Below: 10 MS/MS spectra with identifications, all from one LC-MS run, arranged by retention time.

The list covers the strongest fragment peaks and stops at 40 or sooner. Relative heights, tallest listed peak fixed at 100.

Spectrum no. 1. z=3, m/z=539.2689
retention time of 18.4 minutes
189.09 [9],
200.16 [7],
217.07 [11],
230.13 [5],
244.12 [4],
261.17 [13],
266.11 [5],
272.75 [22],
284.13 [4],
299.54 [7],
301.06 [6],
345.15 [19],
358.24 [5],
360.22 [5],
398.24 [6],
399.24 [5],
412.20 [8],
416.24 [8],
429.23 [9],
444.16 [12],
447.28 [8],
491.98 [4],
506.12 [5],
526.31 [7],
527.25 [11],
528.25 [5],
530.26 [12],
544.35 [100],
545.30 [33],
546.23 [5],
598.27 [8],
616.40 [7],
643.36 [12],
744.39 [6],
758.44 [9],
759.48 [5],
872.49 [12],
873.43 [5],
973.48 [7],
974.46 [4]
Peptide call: SEQVTAQNDVPSVNK
Chance of being right: 99%
Backbone bonds with an ion: 11 of 14
Precursor neutral mass: 1614.785 Da
Peaks accounted for:
y5: 544.35
y5++: 272.75
b3: 345.15
y2: 261.17
y6: 643.36
y8: 872.49
b4: 444.16
b2: 217.07
y7: 758.44
y4-H2O: 429.23
a2: 189.09
b6-H2O: 598.27
a4: 416.24
y4: 447.28
b9: 973.48
b6: 616.40
y5-H2O: 526.31
b7: 744.39
y7 isotope: 759.48
y3: 360.22
y8 isotope: 873.43
y2-NH3: 244.12
b9 isotope: 974.46

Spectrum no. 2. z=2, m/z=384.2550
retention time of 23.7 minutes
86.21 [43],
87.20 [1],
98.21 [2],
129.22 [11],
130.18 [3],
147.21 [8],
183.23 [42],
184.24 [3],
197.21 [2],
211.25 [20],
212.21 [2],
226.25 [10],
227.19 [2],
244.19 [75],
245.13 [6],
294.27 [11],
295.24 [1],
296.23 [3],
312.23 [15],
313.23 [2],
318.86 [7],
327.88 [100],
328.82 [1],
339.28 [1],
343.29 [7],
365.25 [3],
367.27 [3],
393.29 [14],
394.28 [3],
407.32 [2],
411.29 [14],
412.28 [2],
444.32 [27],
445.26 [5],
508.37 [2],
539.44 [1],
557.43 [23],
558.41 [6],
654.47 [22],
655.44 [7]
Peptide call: LPITVPK
Chance of being right: 99%
Backbone bonds with an ion: 6 of 6
Precursor neutral mass: 766.495 Da
Peaks accounted for:
y6++: 327.88
y2: 244.19
a2: 183.23
y4: 444.32
y5: 557.43
y6: 654.47
b2: 211.25
y1-H2O: 129.22
y2-H2O: 226.25
y1: 147.21
y3: 343.29
y6 isotope: 655.44
y5 isotope: 558.41
y4 isotope: 445.26
a3: 296.23
b4-H2O: 407.32
y5-H2O: 539.44

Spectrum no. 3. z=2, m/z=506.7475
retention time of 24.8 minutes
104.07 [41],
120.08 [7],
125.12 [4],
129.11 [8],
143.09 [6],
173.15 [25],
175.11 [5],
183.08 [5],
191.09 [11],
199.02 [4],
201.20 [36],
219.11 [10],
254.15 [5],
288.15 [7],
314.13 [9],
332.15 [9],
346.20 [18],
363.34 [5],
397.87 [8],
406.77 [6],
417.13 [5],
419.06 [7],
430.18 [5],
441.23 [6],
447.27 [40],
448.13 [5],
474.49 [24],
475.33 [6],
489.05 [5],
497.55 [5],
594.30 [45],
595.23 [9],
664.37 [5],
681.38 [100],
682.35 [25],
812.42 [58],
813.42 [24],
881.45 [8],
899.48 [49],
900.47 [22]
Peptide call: LSMSFTGNR
Chance of being right: 99%
Backbone bonds with an ion: 7 of 8
Precursor neutral mass: 1011.480 Da
Peaks accounted for:
y6: 681.38
y7: 812.42
y8: 899.48
y5: 594.30
Imm-M: 104.07
y4: 447.27
b2: 201.20
a2: 173.15
y6 isotope: 682.35
y7 isotope: 813.42
y8 isotope: 900.47
y3: 346.20
b3-H2O: 314.13
y5 isotope: 595.23
b3: 332.15
y8-H2O: 881.45
Imm-F: 120.08
y7++: 406.77
y8-H2O++: 441.23
y4 isotope: 448.13
y1: 175.11
y6-NH3: 664.37
y4-NH3: 430.18
b2-H2O: 183.08

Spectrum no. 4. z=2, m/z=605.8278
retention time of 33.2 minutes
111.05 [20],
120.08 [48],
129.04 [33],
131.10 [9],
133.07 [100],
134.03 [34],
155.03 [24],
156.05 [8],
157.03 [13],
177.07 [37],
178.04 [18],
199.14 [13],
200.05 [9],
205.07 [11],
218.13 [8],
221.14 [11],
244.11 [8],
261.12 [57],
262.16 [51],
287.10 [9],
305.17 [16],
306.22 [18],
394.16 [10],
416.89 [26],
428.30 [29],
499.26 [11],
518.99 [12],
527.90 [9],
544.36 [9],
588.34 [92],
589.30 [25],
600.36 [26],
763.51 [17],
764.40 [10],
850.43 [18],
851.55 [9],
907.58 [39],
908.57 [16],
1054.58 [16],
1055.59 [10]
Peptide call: GVFGSYTAPIAK
Chance of being right: 99%
Backbone bonds with an ion: 8 of 11
Precursor neutral mass: 1209.641 Da
Peaks accounted for:
Imm-F: 120.08
y9: 907.58
a2: 129.04
y4: 428.30
y6: 600.36
y8-H2O++: 416.89
y8: 850.43
y7: 763.51
y10: 1054.58
y9 isotope: 908.57
b2: 157.03
y10-H2O++: 518.99
y5: 499.26
y10 isotope: 1055.59
y7 isotope: 764.40
y10++: 527.90
b3-NH3: 287.10
y8 isotope: 851.55
y2: 218.13

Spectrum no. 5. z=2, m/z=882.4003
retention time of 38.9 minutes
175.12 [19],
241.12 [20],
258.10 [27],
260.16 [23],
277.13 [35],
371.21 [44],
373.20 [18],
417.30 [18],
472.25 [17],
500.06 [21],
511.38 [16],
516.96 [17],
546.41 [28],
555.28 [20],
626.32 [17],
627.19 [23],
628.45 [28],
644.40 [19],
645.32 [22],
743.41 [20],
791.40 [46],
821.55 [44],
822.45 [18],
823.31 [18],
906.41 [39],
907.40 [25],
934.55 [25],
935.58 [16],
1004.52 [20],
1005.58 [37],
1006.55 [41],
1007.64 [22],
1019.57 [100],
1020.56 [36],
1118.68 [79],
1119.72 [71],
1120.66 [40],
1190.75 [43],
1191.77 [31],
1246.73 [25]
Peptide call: EMQEQVLDNMELER
Chance of being right: 98%
Backbone bonds with an ion: 8 of 13
Precursor neutral mass: 1762.786 Da
Peaks accounted for:
y8: 1019.57
y9: 1118.68
y6: 791.40
b3-H2O: 371.21
y7: 906.41
y8 isotope: 1020.56
b5-H2O: 628.45
y4: 546.41
y7 isotope: 907.40
y10: 1246.73
y12-H2O++: 743.41
y1: 175.12
y3: 417.30

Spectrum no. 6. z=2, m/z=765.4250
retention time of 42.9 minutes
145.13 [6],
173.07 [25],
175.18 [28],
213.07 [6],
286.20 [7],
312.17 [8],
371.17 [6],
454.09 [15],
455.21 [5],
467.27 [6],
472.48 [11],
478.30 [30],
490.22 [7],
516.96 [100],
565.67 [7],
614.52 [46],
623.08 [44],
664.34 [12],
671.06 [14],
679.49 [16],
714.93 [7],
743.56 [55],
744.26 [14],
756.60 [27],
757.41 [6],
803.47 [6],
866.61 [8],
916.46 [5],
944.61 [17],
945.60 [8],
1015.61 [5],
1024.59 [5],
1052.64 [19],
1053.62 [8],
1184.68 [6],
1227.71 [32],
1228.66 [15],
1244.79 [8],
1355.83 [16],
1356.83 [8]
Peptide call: TALPDVIRGEVGFR
Chance of being right: 99%
Backbone bonds with an ion: 8 of 13
Precursor neutral mass: 1528.835 Da
Peaks accounted for:
y9++: 516.96
y11++: 623.08
y11-NH3: 1227.71
y4: 478.30
y1: 175.18
prec-H2O++: 756.60
b2: 173.07
b10: 1052.64
y12++: 679.49
b13: 1355.83
y11-NH3 isotope: 1228.66
y6: 664.34
y11: 1244.79
b8: 866.61
b10 isotope: 1053.62
b13 isotope: 1356.83
y13++: 714.93
b3: 286.20
y7-NH3: 803.47
a2: 145.13
y8++: 467.27
y8-NH3: 916.46
y9-NH3: 1015.61
a10: 1024.59

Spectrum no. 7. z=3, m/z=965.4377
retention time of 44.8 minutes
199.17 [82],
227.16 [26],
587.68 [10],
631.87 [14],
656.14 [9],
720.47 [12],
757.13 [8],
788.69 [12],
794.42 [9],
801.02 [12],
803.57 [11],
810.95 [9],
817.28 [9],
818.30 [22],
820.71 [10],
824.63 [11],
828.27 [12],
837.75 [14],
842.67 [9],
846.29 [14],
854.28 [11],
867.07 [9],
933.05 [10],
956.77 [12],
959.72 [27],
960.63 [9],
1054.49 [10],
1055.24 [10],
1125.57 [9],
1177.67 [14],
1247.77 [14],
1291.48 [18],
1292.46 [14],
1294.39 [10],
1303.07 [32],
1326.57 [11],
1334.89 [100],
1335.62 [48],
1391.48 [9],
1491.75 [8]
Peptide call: IISSGSEIGNHSWAYDSMSGM[+15.9949]SYSAIK
Chance of being right: 85%
Close rivals: IISSGSEIGNHSWAYDSM[+15.9949]SGMSYSAIK, probability 5%
Too few site-determining ions to place the modification firmly.
Backbone bonds with an ion: 7 of 26
Precursor neutral mass: 2893.291 Da
Peaks accounted for (top candidate):
y25++: 1334.89
a2: 199.17
b2: 227.16
y24++: 1291.48
y11: 1177.67
y23++: 1247.77
b14++: 720.47
y19++: 1054.49
y26++: 1391.48

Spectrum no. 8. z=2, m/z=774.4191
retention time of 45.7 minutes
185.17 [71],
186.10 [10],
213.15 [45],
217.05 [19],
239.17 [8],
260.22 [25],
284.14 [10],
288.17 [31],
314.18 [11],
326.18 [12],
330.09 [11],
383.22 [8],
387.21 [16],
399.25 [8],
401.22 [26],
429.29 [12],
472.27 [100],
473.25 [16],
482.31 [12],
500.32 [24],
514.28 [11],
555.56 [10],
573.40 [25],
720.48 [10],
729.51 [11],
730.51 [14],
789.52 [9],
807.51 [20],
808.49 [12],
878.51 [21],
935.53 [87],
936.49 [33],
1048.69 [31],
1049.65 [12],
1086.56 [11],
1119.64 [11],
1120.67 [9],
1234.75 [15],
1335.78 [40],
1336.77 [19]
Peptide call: VITDALGASFTPDLK
Chance of being right: 99%
Backbone bonds with an ion: 11 of 14
Precursor neutral mass: 1546.824 Da
Peaks accounted for:
y4: 472.27
y9: 935.53
a2: 185.17
b2: 213.15
y13: 1335.78
y9 isotope: 936.49
y10: 1048.69
a4: 401.22
y2: 260.22
y5: 573.40
b5: 500.32
y8: 878.51
y7: 807.51
y13 isotope: 1336.77
y4 isotope: 473.25
y12: 1234.75
b4: 429.29
y10 isotope: 1049.65
b5-H2O: 482.31
y7 isotope: 808.49
b3: 314.18
y11: 1119.64
y6: 720.48
y11 isotope: 1120.67
y7-H2O: 789.52

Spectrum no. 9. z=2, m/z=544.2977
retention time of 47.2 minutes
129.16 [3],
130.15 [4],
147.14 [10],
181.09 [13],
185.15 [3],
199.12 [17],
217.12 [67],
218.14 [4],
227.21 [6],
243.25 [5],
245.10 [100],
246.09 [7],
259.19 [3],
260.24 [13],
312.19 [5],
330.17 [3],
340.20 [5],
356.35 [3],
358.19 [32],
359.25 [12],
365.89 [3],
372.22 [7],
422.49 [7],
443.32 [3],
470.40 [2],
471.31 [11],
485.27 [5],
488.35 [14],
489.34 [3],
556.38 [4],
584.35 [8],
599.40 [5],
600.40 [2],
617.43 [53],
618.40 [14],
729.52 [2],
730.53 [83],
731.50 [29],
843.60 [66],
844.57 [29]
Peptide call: DELLEEVLK
Chance of being right: 99%
Backbone bonds with an ion: 7 of 8
Precursor neutral mass: 1086.581 Da
Peaks accounted for:
b2: 245.10
y6: 730.53
a2: 217.12
y7: 843.60
y5: 617.43
b3: 358.19
y7 isotope: 844.57
y6 isotope: 731.50
y5 isotope: 618.40
y4: 488.35
y2: 260.24
b4: 471.31
y1: 147.14
y7++: 422.49
b2-H2O: 227.21
b3-H2O: 340.20
y5-H2O: 599.40
y2-NH3: 243.25
y1-NH3: 130.15
y1-H2O: 129.16
a3: 330.17
y6++: 365.89
y4 isotope: 489.34
a4: 443.32
y4-H2O: 470.40
b6: 729.52

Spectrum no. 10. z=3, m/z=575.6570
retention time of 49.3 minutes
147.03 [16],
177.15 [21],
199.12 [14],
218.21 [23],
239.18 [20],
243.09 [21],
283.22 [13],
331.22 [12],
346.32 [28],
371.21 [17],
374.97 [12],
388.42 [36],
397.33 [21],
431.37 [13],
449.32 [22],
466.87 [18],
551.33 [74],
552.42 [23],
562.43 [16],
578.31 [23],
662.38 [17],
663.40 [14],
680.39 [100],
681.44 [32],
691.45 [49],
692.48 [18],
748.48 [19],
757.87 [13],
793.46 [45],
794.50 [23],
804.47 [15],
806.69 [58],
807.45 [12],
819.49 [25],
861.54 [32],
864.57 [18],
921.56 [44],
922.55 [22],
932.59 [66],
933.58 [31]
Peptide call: LPTHIEIGALEYGLAK
Chance of being right: 99%
Backbone bonds with an ion: 14 of 15
Precursor neutral mass: 1723.949 Da
Peaks accounted for:
y6: 680.39
y5: 551.33
b9: 932.59
y15++: 806.69
b6: 691.45
y7: 793.46
y9: 921.56
y4: 388.42
b8: 861.54
y6 isotope: 681.44
b9 isotope: 933.58
b6++: 346.32
y5 isotope: 552.42
y7 isotope: 794.50
y2: 218.21
b4: 449.32
y9 isotope: 922.55
y7++: 397.33
b6 isotope: 692.48
b9++: 466.87
y8: 864.57
y6-H2O: 662.38
y1: 147.03
b5: 562.43
b7: 804.47
b8++ or b4-H2O: 431.37
y14++: 757.87
y3: 331.22

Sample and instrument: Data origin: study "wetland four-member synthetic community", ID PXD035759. Conditions of this sample: organism: Ruminiclostridium cellulolyticum + Desulfovibrio vulgaris + Methanospirillum hungatei + Methanosaeta concilii; strain: H10 + Hildenborough + JF-1 + GP6; material: cells (quad-culture cell pellet); medium: modified VM medium with 10 g/L cellulose. The protease used was trypsin. Recorded with HCD fragmentation (instrument: LTQ Orbitrap Elite). Fragment tolerance: 0.5 m/z.